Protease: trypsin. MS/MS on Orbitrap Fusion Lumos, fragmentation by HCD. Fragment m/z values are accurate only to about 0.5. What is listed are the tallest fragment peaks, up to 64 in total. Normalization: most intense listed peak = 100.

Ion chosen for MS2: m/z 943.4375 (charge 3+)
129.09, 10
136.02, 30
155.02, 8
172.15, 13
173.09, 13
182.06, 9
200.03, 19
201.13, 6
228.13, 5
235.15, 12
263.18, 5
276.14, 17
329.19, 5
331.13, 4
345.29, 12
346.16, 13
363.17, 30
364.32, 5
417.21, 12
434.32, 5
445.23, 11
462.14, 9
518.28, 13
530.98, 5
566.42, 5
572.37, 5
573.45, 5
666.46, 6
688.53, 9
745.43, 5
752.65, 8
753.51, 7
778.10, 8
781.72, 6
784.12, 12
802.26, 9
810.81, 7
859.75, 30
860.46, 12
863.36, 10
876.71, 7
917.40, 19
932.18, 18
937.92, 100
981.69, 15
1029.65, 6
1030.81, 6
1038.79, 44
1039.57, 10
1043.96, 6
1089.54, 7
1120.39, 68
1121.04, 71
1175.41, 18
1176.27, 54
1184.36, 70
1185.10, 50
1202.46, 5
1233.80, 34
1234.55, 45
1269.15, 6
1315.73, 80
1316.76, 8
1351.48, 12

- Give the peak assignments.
  y2 +TR: 276.14
y4 +IE: 518.28
y7 +TED: 863.36
y11^2+: 688.53
y12^2+ +E: 752.65
y13^2+ +V: 802.26
y14^2+ +N: 859.75
y15^2+ +D: 917.40
y16^2+ +E: 981.69
y17^2+ +N: 1038.79
y18^2+ +Y: 1120.39
y19^2+ +Q: 1184.36
y20^2+ +V: 1233.80
b2 +QA: 200.03
b3 +Y: 363.17
b4 +V: 462.14
y6-17: 745.43
y10-17: 1202.46
y17-18^2+: 1029.65
b3-18: 345.29
b3-17: 346.16
b4-17: 445.23
b5-18: 572.37
b18-18^2+: 1089.54
a2: 172.15
b2-18 or b3^2+: 182.06
Y immonium: 136.02
b3 isotope: 364.32

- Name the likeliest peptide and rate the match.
  QAYVQYNEDNVERDIQTEDIETR (confidence 0.99)